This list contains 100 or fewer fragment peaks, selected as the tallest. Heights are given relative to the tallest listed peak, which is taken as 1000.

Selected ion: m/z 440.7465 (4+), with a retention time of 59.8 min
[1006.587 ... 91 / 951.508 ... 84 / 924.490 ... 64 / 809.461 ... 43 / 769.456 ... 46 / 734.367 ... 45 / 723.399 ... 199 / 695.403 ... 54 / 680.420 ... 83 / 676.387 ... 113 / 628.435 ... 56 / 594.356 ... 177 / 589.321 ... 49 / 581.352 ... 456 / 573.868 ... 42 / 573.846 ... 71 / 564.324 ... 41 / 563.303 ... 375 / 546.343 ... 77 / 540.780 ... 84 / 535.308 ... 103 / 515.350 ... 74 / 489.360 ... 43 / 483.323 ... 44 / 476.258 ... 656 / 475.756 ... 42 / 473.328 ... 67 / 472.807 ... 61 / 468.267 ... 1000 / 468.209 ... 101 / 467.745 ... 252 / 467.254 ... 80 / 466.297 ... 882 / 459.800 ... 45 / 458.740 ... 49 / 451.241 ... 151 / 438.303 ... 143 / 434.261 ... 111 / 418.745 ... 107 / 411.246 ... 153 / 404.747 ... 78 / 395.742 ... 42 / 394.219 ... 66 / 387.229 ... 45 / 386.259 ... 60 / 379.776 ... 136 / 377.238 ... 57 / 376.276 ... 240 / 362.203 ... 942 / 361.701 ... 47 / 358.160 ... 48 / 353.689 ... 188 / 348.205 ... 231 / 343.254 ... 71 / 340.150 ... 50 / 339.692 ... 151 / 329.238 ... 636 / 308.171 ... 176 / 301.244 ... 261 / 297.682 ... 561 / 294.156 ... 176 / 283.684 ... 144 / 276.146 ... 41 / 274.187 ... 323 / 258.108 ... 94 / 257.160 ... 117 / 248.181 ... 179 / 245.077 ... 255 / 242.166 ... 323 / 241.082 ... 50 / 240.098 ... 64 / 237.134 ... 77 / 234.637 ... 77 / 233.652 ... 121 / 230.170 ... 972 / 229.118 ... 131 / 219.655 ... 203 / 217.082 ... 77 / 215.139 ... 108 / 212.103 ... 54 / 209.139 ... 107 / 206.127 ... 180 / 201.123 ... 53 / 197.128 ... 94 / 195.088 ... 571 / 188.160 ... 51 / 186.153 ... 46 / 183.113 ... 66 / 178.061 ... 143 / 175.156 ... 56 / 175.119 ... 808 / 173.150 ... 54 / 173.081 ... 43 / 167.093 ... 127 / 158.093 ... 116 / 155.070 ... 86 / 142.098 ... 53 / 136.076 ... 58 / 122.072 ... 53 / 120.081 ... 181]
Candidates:
- [+229.1629]-VHQEIDEVIGHVR (near certain)
Calculated mass: 1758.9580 Da | Mass error: -0.6 ppm | Matched intensity: 71% | Bond coverage: 12 of 12 | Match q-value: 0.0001 | Source protein: Cytochrome P450 2D26 (Cyp2d26, Q8CIM7) | Protein positions: 334-346 | Organism: Mus musculus | Measured neutral mass: 1758.957 Da | Residues whose order the peaks leave open: none
Fragment annotation: 175.119 y1 | 274.187 y2 | 411.246 y3 | 206.127 y3 2+ | 468.267 y4 | 234.637 y4 2+ | 581.352 y5 | 680.420 y6 | 809.461 y7 | 924.490 y8 | 329.238 b1 | 466.297 b2 | 233.652 b2 2+ | 594.356 b3 | 297.682 b3 2+ | 723.399 b4 | 362.203 b4 2+ | 418.745 b5 2+ | 951.508 b6 | 476.258 b6 2+ | 540.780 b7 2+ | 158.093 y1-NH3 | 257.160 y2-NH3 | 394.219 y3-NH3 | 451.241 y4-NH3 | 564.324 y5-NH3 | 353.689 b4-NH3 2+ | 467.254 b6-H2O 2+ | 467.745 b6-NH3 2+ | 301.244 a1 | 438.303 a2 | 695.403 a4 | 167.093 int. GH-CO | 195.088 int. GH | 201.123 int. ID-CO | 209.139 int. HV-CO | 217.082 int. DE-CO | 229.118 int. ID | 237.134 int. HV | 240.098 int. QE-H2O | 245.077 int. DE | 258.108 int. QE | 294.156 int. GHV | 308.171 int. IGH | 340.150 int. EID-H2O | 358.160 int. EID | 230.170 tag ion

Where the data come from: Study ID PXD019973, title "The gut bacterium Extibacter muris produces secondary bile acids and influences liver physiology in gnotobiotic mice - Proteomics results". Sample: Mus musculus. Conditions of this sample: material: liver. Enzyme used for proteolysis: trypsin. Run on Q Exactive HF.